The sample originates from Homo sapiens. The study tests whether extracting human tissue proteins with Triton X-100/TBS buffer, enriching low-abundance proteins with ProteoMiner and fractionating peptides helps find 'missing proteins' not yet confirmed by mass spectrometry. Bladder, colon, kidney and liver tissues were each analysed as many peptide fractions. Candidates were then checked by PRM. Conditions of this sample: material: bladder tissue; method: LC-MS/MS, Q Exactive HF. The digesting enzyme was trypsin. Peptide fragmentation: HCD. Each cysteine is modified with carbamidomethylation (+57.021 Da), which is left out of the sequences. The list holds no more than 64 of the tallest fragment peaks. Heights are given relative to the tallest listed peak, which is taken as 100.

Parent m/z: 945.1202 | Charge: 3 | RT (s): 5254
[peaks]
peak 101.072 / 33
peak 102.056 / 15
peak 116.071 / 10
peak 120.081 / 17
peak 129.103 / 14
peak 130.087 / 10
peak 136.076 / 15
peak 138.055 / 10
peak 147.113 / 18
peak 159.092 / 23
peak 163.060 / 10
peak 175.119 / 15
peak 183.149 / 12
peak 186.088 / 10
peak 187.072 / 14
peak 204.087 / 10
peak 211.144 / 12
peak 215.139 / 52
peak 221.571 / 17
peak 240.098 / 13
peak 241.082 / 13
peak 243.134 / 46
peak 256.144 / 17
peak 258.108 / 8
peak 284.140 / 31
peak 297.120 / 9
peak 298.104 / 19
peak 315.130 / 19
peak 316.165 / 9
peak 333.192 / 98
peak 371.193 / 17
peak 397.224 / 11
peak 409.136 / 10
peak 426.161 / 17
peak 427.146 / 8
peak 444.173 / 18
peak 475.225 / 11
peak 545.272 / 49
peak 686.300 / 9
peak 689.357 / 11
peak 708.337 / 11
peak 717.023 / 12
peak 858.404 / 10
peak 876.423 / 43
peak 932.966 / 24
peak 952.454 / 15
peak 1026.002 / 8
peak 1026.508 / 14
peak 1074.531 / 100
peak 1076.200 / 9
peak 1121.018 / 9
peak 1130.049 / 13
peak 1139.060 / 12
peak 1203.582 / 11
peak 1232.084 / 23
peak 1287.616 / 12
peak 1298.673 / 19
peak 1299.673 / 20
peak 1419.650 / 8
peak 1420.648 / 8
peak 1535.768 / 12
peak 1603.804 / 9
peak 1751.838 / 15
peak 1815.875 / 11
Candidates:
1. LEQGEEPWISEGEIQRPFYPDWK: 99%
PTMs: none
Chemical formula: C131H185N31O40
Matched intensity: 74%
Bonds covered: 14 of 22
Taxon: Homo sapiens
Precursor neutral mass: 2832.339 Da
Order not fixed by the main ion series: L1-E2, S10-E11, G12-R16, P17-F18, P20-D21
Identified fragments: 147.113 y1, 333.192 y2, 545.272 y4, 708.337 y5, 952.454 y7, 1535.768 y12, 1751.838 y14, 876.423 y14 2+, 932.966 y15 2+, 1026.002 y16 2+, 1074.531 y17 2+, 1139.060 y18 2+, 1203.582 y19 2+, 1232.084 y20 2+, 243.134 b2, 371.193 b3, 686.300 b6, 129.103 y1-H2O, 130.087 y1-NH3, 316.165 y2-NH3, 1130.049 y18-H2O 2+, 215.139 a2, 186.088 QG internal, 187.072 GE internal, 240.098 EQ-H2O internal, 256.144 PW-CO internal, 258.108 EQ internal, 284.140 PW internal, 297.120 EQG-H2O internal, 315.130 EQG internal, 397.224 PWI internal, 444.173 EQGE internal, 101.072 Imm-Q, 102.056 Imm-E, 120.081 Imm-F, 136.076 Imm-Y, 159.092 Imm-W, 1026.508 y16 2+ isotope